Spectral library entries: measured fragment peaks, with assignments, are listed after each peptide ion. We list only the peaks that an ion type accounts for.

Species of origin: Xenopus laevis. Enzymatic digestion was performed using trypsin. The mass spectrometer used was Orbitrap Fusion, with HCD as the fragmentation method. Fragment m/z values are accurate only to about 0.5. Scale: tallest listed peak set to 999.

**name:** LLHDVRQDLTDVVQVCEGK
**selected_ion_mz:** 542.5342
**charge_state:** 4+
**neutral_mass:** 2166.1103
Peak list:
129.1 -> I=208 <y(1)-H2O+>; 147.0 -> I=139 <y(1)+>; 187.1 -> I=80 <y(2)-NH3+>; 199.2 -> I=109 <a(2)+>
204.2 -> I=201 <y(2)+>; 227.2 -> I=87 <b(2)+>; 315.2 -> I=68 <y(3)-H2O+>; 364.2 -> I=77 <b(3)+>
436.2 -> I=207 <y(4)+>; 489.1 -> I=94 <y(9)++ or b(8)++>; 535.3 -> I=179 <y(5)+>; 646.3 -> I=219 <y(6)-NH3+>
647.2 -> I=115 <y(6)-NH3+ 13C>; 654.0 -> I=999 <b(11)++>; 663.2 -> I=189 <y(6)+>; 703.4 -> I=188 <b(12)++>
762.4 -> I=55 <y(7)+>; 1306.6 -> I=80 <b(11)+>
Probability: 99%

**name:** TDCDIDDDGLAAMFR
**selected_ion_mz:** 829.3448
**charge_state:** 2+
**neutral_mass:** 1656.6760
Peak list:
175.1 -> I=500 <y(1)+>; 189.0 -> I=332 <a(2)+>; 217.0 -> I=430 <b(2)+>; 435.0 -> I=676 <b(4)+>
453.2 -> I=360 <y(3)+>; 524.1 -> I=278 <y(4)+>; 595.2 -> I=672 <y(5)+>; 765.2 -> I=588 <y(7)+>
995.5 -> I=312 <y(9)+>; 1110.5 -> I=999 <y(10)+>; 1111.5 -> I=587 <y(10)+ 13C>
Probability: 99%